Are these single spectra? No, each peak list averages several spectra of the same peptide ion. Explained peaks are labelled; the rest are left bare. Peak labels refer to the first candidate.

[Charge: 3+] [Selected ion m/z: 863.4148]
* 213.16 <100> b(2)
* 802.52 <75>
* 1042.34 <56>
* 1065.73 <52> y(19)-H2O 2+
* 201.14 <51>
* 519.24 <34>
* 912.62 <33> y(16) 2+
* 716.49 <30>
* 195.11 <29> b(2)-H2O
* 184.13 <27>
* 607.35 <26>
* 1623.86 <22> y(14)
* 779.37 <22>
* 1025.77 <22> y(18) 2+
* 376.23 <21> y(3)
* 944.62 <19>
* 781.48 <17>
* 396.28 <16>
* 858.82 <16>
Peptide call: VLNNPNITVHFN(deam)TEAM(ox)DVVSNDK
Confidence in the match: unlikely, 35%
Alternative assignments: VLNNPNITVHFNTEAM(ox)DVVSN(deam)DK [unlikely, 10%]; VLN(deam)NPNITVHFNTEAM(ox)DVVSNDK [unlikely, 5%]
The peaks do not settle the modification site.

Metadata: The specimen is from Zea mays. Ions fragmented via HCD. Fragment masses are of low resolution, good to about 0.5 m/z.